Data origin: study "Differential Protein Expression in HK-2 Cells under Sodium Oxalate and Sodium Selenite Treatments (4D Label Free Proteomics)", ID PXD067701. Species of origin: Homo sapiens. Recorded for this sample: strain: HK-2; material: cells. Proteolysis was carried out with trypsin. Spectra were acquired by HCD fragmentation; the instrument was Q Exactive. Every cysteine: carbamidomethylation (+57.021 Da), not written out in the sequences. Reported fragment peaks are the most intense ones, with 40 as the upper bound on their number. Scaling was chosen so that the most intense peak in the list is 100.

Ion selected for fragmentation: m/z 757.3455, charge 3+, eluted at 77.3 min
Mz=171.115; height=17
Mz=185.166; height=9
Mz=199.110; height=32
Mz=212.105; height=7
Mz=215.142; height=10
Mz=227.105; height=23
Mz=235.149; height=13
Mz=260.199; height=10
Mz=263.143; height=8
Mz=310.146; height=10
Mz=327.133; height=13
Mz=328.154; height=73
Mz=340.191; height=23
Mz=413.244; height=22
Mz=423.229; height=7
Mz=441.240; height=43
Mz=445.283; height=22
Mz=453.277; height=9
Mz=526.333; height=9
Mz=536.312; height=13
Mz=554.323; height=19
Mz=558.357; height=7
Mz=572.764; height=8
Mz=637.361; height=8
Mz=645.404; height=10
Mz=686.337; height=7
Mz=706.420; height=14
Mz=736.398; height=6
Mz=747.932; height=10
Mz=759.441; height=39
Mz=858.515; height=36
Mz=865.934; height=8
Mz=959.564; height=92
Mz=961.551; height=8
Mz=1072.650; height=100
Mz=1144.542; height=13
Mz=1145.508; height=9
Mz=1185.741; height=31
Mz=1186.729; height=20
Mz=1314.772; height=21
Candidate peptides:
#1 YVLYMVNFDGYSACDHTSK (confidence 60%)
#2 anything else (confidence 40%)
Precursor neutral mass: 2269.015 Da
Ions assigned: {"b2": 263.143}